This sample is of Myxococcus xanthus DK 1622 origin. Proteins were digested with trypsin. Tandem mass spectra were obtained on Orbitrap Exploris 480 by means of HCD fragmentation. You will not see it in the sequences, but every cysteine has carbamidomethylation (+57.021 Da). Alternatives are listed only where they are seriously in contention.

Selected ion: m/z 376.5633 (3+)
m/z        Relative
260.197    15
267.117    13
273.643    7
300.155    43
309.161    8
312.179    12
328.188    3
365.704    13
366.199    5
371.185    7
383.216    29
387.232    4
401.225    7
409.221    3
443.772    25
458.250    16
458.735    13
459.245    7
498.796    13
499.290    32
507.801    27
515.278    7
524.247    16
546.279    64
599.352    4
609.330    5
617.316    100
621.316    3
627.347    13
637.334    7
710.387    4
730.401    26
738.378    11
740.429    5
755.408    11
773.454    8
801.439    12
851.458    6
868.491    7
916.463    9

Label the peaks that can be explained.
* 260.197 = y2+
* 387.232 = y6++
* 443.772 = y7++
* 498.796 = y8-H2O++
* 499.290 = y8-NH3++
* 507.801 = y8++
* 773.454 = y6+
* 851.458 = b7-NH3+
* 868.491 = b7+

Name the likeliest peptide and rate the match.
IQILRDELK
Match confidence: 0.98
Alternatives: nothing close
Probably mixed in: VLDALAYAHR (3+, m/z 376.88): y2+ 312.179, b3+ 328.188, y3+ 383.216, y4+ 546.279, y5+ 617.316, y6+ 730.401, y7+ 801.439, y8+ 916.463